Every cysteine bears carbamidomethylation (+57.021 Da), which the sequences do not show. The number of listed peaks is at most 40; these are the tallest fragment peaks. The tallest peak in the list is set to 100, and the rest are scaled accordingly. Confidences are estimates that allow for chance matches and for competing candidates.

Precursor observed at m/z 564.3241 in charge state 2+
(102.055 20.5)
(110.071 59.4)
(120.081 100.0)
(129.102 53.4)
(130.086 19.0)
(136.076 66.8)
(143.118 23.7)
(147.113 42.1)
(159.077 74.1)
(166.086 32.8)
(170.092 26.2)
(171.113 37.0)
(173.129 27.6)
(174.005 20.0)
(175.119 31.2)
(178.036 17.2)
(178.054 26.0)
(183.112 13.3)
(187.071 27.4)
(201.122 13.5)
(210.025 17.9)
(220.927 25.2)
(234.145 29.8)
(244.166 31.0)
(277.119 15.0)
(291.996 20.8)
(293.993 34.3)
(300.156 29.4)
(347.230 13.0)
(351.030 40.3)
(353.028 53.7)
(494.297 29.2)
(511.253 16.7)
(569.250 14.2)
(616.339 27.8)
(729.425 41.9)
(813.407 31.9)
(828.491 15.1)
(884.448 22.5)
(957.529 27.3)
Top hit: VAEVLAQELR (confident)
Elemental formula: C49H86N14O16; Theoretical neutral mass: 1126.6346 Da; Mass error: -0.9 ppm; Intensity explained: 22%; Bond coverage: 5 of 9; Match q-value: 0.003; Precursor neutral mass: 1126.634 Da; Stretches of unproven order: V1-A2, A6-L9
Interpreted peaks:
(102.055 20.5) "imm(E)"
(110.071 59.4) "?"
(120.081 100.0) "?"
(129.102 53.4) "?"
(130.086 19.0) "?"
(136.076 66.8) "?"
(143.118 23.7) "a2"
(147.113 42.1) "?"
(159.077 74.1) "?"
(166.086 32.8) "?"
(170.092 26.2) "?"
(171.113 37.0) "b2"
(173.129 27.6) "?"
(174.005 20.0) "?"
(175.119 31.2) "y1"
(178.036 17.2) "?"
(178.054 26.0) "?"
(183.112 13.3) "?"
(187.071 27.4) "?"
(201.122 13.5) "?"
(210.025 17.9) "?"
(220.927 25.2) "?"
(234.145 29.8) "?"
(244.166 31.0) "?"
(277.119 15.0) "?"
(291.996 20.8) "?"
(293.993 34.3) "?"
(300.156 29.4) "b3"
(347.230 13.0) "?"
(351.030 40.3) "?"
(353.028 53.7) "?"
(494.297 29.2) "b5-H2O"
(511.253 16.7) "?"
(569.250 14.2) "?"
(616.339 27.8) "y5"
(729.425 41.9) "y6"
(813.407 31.9) "?"
(828.491 15.1) "y7"
(884.448 22.5) "?"
(957.529 27.3) "y8"

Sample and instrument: enzyme=trypsin. The mass spectrometer was Orbitrap Fusion. The peak lists were processed by MaxQuant, which moves fragments of known charge to their 1+ m/z.